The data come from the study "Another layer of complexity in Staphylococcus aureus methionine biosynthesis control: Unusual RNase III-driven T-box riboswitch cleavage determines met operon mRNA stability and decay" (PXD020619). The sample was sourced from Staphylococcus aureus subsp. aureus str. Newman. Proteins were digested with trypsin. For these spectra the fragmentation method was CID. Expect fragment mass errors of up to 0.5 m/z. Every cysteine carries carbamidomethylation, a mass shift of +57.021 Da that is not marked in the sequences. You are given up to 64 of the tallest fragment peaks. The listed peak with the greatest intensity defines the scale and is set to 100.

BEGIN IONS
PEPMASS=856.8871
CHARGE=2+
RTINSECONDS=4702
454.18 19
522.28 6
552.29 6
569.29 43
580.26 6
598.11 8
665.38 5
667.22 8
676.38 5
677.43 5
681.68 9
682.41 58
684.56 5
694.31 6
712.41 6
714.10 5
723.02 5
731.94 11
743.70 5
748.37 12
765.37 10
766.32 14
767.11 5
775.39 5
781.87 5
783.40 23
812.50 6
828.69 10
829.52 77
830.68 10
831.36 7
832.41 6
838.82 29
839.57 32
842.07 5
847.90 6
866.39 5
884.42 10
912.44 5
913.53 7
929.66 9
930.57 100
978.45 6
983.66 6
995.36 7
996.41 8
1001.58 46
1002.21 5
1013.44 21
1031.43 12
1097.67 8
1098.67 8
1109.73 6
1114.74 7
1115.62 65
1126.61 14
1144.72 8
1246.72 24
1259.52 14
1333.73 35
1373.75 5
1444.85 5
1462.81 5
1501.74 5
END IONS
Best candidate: YSESMNATFLDNQGK[Label:13C(6)15N(2)]
Confidence: 0.99
Modifications: a heavy SILAC label on K15
Theoretical neutral mass: 1711.7603 Da
Mass error: -0.4 ppm
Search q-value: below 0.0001
Species: Staphylococcus aureus
Precursor neutral mass: 1711.760 Da
Order not fixed by the main ion series: G14-K15
Peak annotations: y4 454.18, y5-NH3 552.29, y5 569.29, b5-H2O 580.26, b5 598.11, y6-NH3 665.38, y6 682.41, b6-H2O 694.31, b6 712.41, y13++ 731.94, b7-H2O 765.37, b7-NH3 766.32, y14++ 775.39, b7 783.40, y7-NH3 812.50, y7 829.52, y7 isotope 830.68, prec-H2O++ 847.90, b8-H2O 866.39, b8 884.42, y8-H2O 912.44, y8-NH3 913.53, y8 930.57, y9-H2O 983.66, y9 1001.58, b9-H2O 1013.44, b9 1031.43, y10-H2O 1097.67, y10 1115.62, b10-H2O 1126.61, y11 1246.72, b11 1259.52, y12 1333.73, b12 1373.75, y13-H2O 1444.85, y13 1462.81, b13 1501.74